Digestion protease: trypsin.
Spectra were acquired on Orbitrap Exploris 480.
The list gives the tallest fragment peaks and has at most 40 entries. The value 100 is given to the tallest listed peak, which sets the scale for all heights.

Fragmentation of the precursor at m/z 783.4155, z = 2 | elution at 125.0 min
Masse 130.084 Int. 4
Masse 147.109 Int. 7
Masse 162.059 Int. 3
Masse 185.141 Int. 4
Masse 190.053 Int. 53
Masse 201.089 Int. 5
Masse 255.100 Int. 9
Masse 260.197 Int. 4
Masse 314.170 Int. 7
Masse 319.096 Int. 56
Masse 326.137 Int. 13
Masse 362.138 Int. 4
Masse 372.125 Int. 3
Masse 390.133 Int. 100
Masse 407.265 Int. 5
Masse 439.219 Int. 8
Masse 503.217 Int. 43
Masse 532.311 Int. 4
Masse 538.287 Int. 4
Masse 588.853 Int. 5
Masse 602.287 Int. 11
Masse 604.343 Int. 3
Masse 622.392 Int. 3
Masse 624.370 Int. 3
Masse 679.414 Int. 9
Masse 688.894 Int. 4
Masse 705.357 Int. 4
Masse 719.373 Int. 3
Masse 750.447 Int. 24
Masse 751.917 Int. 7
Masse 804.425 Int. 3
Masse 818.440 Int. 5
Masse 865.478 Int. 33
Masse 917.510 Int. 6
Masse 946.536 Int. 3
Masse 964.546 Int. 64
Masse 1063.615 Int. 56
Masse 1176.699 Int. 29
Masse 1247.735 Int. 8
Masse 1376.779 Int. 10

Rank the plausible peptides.
(ac)-M(ox)EALVVDAGSKFLK
How sure: near certain

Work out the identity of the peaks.
| m/z | ion |
|---|---|
| 162.059 | a1 |
| 190.053 | b1 |
| 255.100 | b2-CH4SO |
| 260.197 | y2 |
| 314.170 | internal EAL |
| 319.096 | b2 |
| 326.137 | b3-CH4SO |
| 362.138 | a3 |
| 372.125 | b3-H2O |
| 390.133 | b3 |
| 407.265 | y3 |
| 439.219 | b4-CH4SO |
| 503.217 | b4 |
| 532.311 | y10^2 |
| 538.287 | b5-CH4SO |
| 588.853 | y11^2 |
| 602.287 | b5 |
| 622.392 | y5 |
| 624.370 | y12^2 |
| 679.414 | y6 |
| 688.894 | y13^2 |
| 750.447 | y7 |
| 865.478 | y8 |
| 946.536 | y9-H2O |
| 964.546 | y9 |
| 1063.615 | y10 |
| 1176.699 | y11 |
| 1247.735 | y12 |
| 1376.779 | y13 |